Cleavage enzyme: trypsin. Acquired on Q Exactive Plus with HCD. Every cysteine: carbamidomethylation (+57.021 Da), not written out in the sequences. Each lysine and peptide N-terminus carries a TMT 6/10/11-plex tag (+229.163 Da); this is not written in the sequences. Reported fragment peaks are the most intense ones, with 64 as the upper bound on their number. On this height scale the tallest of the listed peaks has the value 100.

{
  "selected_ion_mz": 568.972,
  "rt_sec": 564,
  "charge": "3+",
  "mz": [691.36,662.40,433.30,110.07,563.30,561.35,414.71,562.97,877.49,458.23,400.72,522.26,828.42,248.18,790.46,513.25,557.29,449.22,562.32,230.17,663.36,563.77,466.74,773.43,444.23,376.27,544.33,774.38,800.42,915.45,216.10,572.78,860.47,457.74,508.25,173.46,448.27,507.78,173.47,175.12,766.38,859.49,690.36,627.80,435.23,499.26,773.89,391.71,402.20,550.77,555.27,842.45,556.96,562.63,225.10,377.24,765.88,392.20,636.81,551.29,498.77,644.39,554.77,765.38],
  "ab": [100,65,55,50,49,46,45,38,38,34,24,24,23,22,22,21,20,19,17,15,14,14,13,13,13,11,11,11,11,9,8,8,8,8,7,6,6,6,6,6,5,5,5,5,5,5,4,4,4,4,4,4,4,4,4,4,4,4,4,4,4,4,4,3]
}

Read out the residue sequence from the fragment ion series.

The precursor appears at m/z 568.972 with charge 3+; its neutral mass is 1703.894 Da.

The y series goes from the C-terminus, and its starting value is water plus a proton (19.018):
y1 376.27: +357.25 = K(+229.16)
y2 433.30: +57.03 = G
y3 561.35: +128.05 = Q
y4 662.40: +101.05 = T
y5 790.46: +128.06 = Q
y6 877.49: +87.03 = S
From the end of the y ladder to the whole peptide (MH+): 827.41 = an open gap

b series, read from the N-terminus, beginning at a proton (1.007):
b1 377.24: +376.23 = F with the terminal +229.16
b2 448.27: +71.03 = A
b3 562.32: +114.05 = N
b4 691.36: +129.04 = E
b5 828.42: +137.06 = H
b6 915.45: +87.03 = S

The assignment is FANEHSQTQGK, and calculation gives its mass as 1703.900 Da.

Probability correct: 0.99
Identified fragments: y1 376.27, y2 433.30, y3 561.35, y4 662.40, y5 790.46, y6 877.49, y7++ 507.78, b1 377.24, b2 448.27, b3 562.32, b4 691.36, b5 828.42, b5++ 414.71, b6 915.45, b6++ 458.23, b7++ 522.26, b8++ 572.78, b9++ 636.81, y3-NH3 544.33, y4-H2O 644.39, y5-NH3 773.43, y6-H2O 859.49, y6-NH3 860.47, y7-H2O++ 498.77, b6-H2O++ 449.22, b7-H2O++ 513.25, b8-H2O++ 563.77, b9-H2O++ 627.80, a4 663.36, a5 800.42, precursor-H2O+++ 562.97, precursor-NH3+++ 563.30, int(SQ) 216.10, int(HS) 225.10, imm H 110.07, intact tag 230.17